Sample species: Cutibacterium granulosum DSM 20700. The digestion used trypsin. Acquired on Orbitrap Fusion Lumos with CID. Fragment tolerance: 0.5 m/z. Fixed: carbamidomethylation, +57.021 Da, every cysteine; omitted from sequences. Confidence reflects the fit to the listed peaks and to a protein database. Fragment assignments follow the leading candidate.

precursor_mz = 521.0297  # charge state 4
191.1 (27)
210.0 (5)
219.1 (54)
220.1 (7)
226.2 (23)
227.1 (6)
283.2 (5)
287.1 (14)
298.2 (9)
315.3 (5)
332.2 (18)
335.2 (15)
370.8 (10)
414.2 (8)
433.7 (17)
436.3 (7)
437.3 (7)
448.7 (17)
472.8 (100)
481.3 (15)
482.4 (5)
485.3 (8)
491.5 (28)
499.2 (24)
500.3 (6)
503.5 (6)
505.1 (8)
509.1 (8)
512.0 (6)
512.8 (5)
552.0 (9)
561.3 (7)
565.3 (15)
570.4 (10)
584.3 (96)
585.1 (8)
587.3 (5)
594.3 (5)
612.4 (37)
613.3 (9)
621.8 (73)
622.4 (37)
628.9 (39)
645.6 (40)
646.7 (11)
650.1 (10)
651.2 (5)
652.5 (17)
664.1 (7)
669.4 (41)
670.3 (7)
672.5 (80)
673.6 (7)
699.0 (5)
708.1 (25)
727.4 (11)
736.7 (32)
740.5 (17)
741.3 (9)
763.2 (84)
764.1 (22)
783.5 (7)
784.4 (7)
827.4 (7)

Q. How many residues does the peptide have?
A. Residues: 17.

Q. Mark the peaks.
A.
436.3	y(3)
565.3	y(4)
283.2	y(4)²⁺
650.1	y(10)²⁺
433.7	y(10)³⁺
763.2	y(12)²⁺
552.0	y(13)³⁺
584.3	y(14)³⁺
621.8	y(15)³⁺
645.6	y(16)³⁺
219.1	b(2)
332.2	b(3)
783.5	b(7)
191.1	a(2)

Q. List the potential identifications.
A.
  FAIPKPEPLRTEHENFR [very high, 99%]

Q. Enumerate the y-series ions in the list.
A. y3, y4, y10, y12, y13, y14, y15 and y16.

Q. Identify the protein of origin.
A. Dehydrogenase (H641_03657, U1FCC2), residues 275 to 291; the same sequence is also encoded elsewhere (other genes: 1).

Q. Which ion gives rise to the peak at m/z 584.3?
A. The signal at m/z 584.3 is annotated y(14)³⁺: the last 14 residues (PKPEPLRTEHENFR), charge 3+.

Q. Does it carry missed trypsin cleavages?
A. It contains 1, located after R10.